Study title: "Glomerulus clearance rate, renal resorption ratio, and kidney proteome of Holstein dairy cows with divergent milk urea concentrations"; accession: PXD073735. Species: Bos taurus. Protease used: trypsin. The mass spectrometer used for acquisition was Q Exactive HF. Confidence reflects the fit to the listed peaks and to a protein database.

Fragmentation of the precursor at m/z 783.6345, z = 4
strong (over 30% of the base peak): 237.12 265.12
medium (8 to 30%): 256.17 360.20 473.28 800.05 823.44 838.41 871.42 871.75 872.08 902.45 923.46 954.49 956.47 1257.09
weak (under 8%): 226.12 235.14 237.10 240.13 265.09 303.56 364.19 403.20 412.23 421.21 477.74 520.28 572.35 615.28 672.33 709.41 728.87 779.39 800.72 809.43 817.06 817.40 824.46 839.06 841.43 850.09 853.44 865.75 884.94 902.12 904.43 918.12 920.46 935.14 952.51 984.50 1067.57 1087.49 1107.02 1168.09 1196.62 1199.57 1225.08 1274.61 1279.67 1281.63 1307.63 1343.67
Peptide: TYVGVVDGEDEKASPQLM[+15.9949]EIMNHVLGQR - confident, 99%
Mods: oxidation on M18
Molecular formula: C133H215N37O46S2
Cleavages seen: 20 of 27
Protein match: Villin-1 (VIL1, Q3SZP7)
Protein's organism: Bos taurus
Order taken from the database: T1-Y2, G8-E11, P15-Q16, G26-R28
Matched peaks: 237.12: a2+ | 265.12: b2+ | 871.75: y23+++ M+1 | 956.47: y26+++ | 923.46: y25+++ | 256.17: internal-VGV | 871.42: y23+++ | 954.49: y8+ | 473.28: y4+ | 823.44: y7+ | 800.05: y21+++ | 1257.09: y22++ | 360.20: y3+ | 572.35: y5+ | 841.43: y14++ | 1199.57: y21++ | 709.41: y6+ | 1067.57: y9+ | 1196.62: y10+ | 884.94: y15++ | 1343.67: y11+ | 421.21: b4+ | 364.19: b3+ | 920.46: y16++ | 809.43: y14-CH4SO++ | 779.39: precursor-NH3++++ | 520.28: b5+ | 984.50: y17++ | 412.23: y7++ | 403.20: b4-H2O+ | 672.33: y11++ | 904.43: y24+++ | 952.51: y17-CH4SO++ | 226.12: internal-PQ | 615.28: internal-PQLM[+15.9949]E | 477.74: y8++ | 1274.61: b12-H2O+ | 728.87: y12++